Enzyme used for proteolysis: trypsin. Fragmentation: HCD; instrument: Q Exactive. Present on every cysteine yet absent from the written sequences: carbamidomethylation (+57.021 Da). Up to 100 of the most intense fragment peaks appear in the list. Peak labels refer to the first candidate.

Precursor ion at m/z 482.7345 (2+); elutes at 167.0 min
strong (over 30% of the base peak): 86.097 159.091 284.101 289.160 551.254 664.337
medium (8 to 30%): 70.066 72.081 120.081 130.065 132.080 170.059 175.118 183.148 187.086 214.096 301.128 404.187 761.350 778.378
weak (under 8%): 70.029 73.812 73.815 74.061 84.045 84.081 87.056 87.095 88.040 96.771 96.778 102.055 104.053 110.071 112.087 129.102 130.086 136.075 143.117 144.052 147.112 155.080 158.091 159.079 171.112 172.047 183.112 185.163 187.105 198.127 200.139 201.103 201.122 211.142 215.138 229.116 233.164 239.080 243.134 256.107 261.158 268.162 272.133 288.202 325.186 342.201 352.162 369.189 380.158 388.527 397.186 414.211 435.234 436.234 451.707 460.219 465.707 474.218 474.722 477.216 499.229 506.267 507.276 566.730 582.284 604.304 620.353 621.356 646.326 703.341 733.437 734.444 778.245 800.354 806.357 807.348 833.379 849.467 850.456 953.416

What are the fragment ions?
{"86.10": "imm L/I", "87.06": "imm N", "88.04": "imm D", "112.09": "imm R-NH3", "120.08": "imm F", "158.09": "y1-NH3", "159.09": "imm W", "175.12": "y1", "233.16": "internal IF-CO", "261.16": "internal IF", "272.13": "y3-NH3", "284.10": "b2-NH3", "289.16": "y3", "301.13": "b2", "397.19": "b3-NH3", "404.19": "y4", "414.21": "b3", "474.22": "precursor-NH3 2+", "474.72": "precursor-NH3 2+ isotope", "551.25": "y5", "646.33": "y6-H2O", "664.34": "y6", "761.35": "y7-NH3", "778.38": "y7"}

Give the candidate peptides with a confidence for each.
WNIFDGGR (prob. 99%)

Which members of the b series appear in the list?
b2 and b3.

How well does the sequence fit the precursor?
With a calculated m/z of 482.7354, the error comes to -1.9 ppm.

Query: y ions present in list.
y1, y3, y4, y5, y6 and y7.

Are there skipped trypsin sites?
There are none.